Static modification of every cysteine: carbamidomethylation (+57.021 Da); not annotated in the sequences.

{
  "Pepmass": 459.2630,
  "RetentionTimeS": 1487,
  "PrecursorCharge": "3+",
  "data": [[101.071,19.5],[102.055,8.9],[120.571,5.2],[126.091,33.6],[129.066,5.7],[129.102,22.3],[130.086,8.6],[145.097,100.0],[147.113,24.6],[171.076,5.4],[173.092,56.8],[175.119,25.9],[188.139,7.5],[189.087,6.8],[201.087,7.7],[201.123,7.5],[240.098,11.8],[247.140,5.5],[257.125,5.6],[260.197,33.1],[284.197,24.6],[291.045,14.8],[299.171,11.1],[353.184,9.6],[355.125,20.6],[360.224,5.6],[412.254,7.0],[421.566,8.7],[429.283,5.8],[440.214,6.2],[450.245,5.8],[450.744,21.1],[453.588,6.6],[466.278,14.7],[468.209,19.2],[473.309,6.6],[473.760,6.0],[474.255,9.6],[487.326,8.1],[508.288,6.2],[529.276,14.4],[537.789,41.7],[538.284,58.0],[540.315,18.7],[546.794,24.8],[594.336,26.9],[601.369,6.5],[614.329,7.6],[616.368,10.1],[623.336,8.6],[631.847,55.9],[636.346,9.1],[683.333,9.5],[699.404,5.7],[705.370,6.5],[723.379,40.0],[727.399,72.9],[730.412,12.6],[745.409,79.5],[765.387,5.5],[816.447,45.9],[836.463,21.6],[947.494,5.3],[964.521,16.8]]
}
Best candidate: IK[Acetyl]QQIEQYKR - likely, 75%; else [Acetyl]-IKQQIEQYKR - long shot, 10%
Same sequence; the site is what is uncertain.
Protein match: Chromosome condensation protein dpy-27 (dpy-27, P48996)
Location: 892-901
Protein's organism: Caenorhabditis elegans
Matched peaks (best match): 101.071: Q immonium | 102.055: E immonium | 126.091: K(ac)-NH3 immonium | 175.119: y1+ | 284.197: b2+ | 353.184: y5-H2O++ | 412.254: b3+ | 421.566: y9+++ | 453.588: parent-NH3+++ | 466.278: y3+ | 473.760: y7-H2O++ | 474.255: y7-NH3++ | 537.789: y8-H2O++ | 538.284: y8-NH3++ | 540.315: b4+ | 546.794: y8++ | 594.336: y4+ | 623.336: y9-NH3++ | 631.847: y9++ | 705.370: y5-H2O+ | 723.379: y5+ | 836.463: y6+ | 947.494: y7-NH3+ | 964.521: y7+

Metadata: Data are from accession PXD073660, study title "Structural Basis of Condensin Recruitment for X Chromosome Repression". Organism(s): Caenorhabditis elegans. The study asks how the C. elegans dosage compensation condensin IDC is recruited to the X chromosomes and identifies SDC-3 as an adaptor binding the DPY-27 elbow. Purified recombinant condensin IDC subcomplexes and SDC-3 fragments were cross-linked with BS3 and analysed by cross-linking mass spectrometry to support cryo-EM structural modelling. Recorded for this sample: treatment: BS3 cross-linking; dose: 0.5 mM BS3; extract: in-gel trypsin digest of cross-linked bands. Proteolytic enzyme: trypsin. Analysis was carried out on Orbitrap Ascend.